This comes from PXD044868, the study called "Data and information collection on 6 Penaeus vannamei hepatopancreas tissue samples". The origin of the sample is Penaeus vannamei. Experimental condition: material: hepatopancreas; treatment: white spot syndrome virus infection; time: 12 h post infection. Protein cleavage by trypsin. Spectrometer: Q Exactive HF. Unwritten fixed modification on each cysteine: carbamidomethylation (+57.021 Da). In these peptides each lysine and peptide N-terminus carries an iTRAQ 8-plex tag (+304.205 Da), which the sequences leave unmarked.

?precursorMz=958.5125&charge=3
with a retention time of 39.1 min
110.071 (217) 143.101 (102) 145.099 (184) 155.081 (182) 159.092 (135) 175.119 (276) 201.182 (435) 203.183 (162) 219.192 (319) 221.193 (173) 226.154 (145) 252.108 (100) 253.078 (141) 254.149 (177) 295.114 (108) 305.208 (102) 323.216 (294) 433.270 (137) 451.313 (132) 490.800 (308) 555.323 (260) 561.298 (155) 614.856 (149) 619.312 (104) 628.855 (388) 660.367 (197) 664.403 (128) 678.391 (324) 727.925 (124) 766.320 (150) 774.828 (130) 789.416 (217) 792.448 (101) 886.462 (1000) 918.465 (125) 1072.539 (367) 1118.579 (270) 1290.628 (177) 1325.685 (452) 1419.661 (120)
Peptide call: QKDEFVVEGN(+0.98)SIEAVSQSAAR
Probability correct: 95%
Close rivals: -
PTMs: deamidation on N10
Elemental formula: C109[13C]14H201N33[15N]2O43
Monoisotopic mass: 2872.5028 Da
Mass error: +4.5 ppm
Backbone bonds with an ion: 12 of 20
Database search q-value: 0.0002
Annotation: y(1) at 175.12 | y(6) at 619.31 | y(8) at 789.42 | y(9) at 918.47 | y(11) at 1118.58 | y(13) at 1290.63 | y(14) at 1419.66 | b(1) at 433.27 | b(3)^2 at 490.80 | b(4)^2 at 555.32 | b(5)^2 at 628.86 | b(6)^2 at 678.39 | b(7)^2 at 727.93 | b(8)^2 at 792.45